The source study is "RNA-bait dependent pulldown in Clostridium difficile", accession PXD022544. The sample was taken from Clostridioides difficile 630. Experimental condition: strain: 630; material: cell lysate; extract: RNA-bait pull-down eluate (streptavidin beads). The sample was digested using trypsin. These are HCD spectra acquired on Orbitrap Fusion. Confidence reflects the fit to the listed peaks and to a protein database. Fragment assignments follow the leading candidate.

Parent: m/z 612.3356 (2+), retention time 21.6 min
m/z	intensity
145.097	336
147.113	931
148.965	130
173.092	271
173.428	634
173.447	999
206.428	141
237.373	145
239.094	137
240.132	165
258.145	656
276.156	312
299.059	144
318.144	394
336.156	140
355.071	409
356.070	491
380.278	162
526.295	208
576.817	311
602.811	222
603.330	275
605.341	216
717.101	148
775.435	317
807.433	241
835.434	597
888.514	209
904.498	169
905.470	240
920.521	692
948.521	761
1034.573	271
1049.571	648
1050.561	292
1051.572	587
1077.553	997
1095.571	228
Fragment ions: 147.113 -> y1 +K; 276.156 -> y2 +E; 775.435 -> y6; 888.514 -> y7 +I; 1051.572 -> y8 +Y; 526.295 -> y8++; 576.817 -> y9++ +T; 173.092 -> b2 +AT; 336.156 -> b3 +Y; 605.341 -> b5 +IR; 835.434 -> b7 +ET; 948.521 -> b8 +L; 1077.553 -> b9 +E; 258.145 -> y2-H2O; 318.144 -> b3-H2O; 145.097 -> a2; 807.433 -> a7; 920.521 -> a8; 603.330 -> precursor-H2O++
Top hit: ATYIRETLEK (99%)
Modified residues: none
Elemental formula: C54H90N14O18
Calculated monoisotopic mass: 1222.6558 Da
Precursor error: +0.7 ppm
Matched intensity: 59%
Backbone bonds with an ion: 8 of 9
Species: Clostridioides difficile